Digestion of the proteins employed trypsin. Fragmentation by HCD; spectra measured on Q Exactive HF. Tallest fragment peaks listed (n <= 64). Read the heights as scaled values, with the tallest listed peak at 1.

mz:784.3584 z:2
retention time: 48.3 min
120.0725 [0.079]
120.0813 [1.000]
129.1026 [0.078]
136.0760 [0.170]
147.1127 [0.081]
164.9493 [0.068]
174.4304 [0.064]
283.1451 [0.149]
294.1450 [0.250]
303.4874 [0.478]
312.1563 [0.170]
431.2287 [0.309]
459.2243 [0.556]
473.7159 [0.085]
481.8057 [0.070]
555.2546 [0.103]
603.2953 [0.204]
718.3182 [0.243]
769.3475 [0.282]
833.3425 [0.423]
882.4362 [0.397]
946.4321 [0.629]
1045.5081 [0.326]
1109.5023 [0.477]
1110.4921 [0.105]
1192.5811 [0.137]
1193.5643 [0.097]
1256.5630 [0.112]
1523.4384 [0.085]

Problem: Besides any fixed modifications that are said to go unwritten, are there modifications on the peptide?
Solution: Yes, it bears cyclisation to pyroglutamate on the N-terminus and oxidation on M10.

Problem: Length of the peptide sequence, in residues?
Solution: The peptide is 13 residues long.

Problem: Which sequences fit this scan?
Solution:
#1 [Gln->pyro-Glu]-QTVFYLDDHM[Oxidation]TAK - 99%

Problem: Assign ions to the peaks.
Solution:
* 120.0813 = immonium F
* 129.1026 = y1-H2O
* 136.0760 = immonium Y
* 147.1127 = y1
* 294.1450 = b3-H2O
* 312.1563 = b3
* 431.2287 = a4
* 459.2243 = b4
* 473.7159 = y8++
* 555.2546 = y9++
* 603.2953 = y5
* 718.3182 = y6
* 769.3475 = y7-CH4SO
* 833.3425 = y7
* 882.4362 = y8-CH4SO
* 946.4321 = y8
* 1109.5023 = y9
* 1256.5630 = y10

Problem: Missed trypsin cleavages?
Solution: Count: 0.

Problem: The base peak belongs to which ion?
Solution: m/z 120.0813, ion immonium F, the immonium ion of phenylalanine.